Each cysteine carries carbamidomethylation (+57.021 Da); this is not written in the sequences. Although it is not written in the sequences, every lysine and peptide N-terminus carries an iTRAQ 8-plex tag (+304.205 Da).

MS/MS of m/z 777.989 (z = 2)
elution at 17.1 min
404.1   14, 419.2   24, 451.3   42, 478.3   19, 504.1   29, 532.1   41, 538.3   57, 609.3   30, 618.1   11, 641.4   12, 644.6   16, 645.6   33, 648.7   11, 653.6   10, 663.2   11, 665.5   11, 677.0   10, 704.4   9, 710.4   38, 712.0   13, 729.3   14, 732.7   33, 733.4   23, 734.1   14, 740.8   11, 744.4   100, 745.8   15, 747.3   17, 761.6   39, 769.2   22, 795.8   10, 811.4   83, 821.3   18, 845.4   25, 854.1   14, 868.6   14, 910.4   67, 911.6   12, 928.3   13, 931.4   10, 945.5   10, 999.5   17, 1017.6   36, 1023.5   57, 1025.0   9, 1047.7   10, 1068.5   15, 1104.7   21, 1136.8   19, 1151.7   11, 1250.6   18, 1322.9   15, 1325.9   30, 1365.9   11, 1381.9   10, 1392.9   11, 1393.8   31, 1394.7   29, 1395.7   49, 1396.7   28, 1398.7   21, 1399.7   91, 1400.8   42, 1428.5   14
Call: NILVTTASK (confidence 99%)
Modified residues: only the fixed ones; Theoretical neutral mass: 1553.9602 Da; Intensity explained: 41%; Backbone bonds with an ion: 8 of 8; From protein: Serine/threonine-protein kinase SCH9 (SCH9, P11792); Position in protein: 462-470; Protein's organism: Saccharomyces cerevisiae; Residues the ladder does not order: none
Fragment ions: b1 419.2, y1 451.3, b2 532.1, y2 538.3, y3 609.3, y4 710.4, b4 744.4, y5 811.4, b5 845.4, y6 910.4, y6 M+1 911.6, b7-H2O 999.5, b7 1017.6, y7 1023.5, b8 1104.7

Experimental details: Source organism: Saccharomyces cerevisiae. The study presents a quality control platform for isobaric-tag (TMTpro) quantification built on a Triple Knock-Out yeast digest standard, in which knockout channels reveal ratio compression from ion interference. Labelled standard digests are acquired with different acquisition methods to compare interference and instrument performance. The enzyme used for digestion was trypsin. Peptide fragmentation: CID. Fragment m/z values are accurate only to about 0.5.